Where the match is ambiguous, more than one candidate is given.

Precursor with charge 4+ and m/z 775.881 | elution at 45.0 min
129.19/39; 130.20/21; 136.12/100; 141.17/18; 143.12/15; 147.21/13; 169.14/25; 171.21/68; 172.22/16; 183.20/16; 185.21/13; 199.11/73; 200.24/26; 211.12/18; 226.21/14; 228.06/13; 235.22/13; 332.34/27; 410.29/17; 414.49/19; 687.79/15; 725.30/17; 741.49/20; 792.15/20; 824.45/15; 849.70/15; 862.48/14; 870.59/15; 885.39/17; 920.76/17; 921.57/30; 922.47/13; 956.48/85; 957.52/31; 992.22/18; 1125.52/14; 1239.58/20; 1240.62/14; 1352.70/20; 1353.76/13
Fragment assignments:
ion	m/z
y1 +K	147.21
y3 +GQ	332.34
y13^2	792.15
y14^2 +D	849.70
y15^2 +A	885.39
y16^2 +A	920.76
b2 +LP	211.12
b7^2	414.49
b8 +E	956.48
b22^2	1239.58
y1-18	129.19
y9-17	1125.52
a2	183.20
immonium Y	136.12
b8 iso1	957.52
Interpretation: LPTEAEWEYAAAADVGQREYNIYKGQK
Certainty: 0.90
Modifications: none
Monoisotopic mass: 3099.4938 Da
Intensity explained: 46%
Backbone bonds with an ion: 10 of 26
Observed mass: 3099.495 Da
Residues whose order the peaks leave open: L1-P2, T3-W7, Y9-A11, V15-I22, Y23-K24, G25-Q26

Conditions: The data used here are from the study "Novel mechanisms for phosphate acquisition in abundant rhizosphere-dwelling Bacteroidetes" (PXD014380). Sample source (organism): Flavobacterium sp. 316. Sample conditions: strain: DSM2064 (UW101); treatment: phosphate replete; dose: 1.4 mM KH2PO4; medium: Minimal A medium with glucose. Proteins were digested with trypsin. The instrument used was Orbitrap Fusion ETD. Fragments were measured at unit resolution, so match them within 0.5 m/z.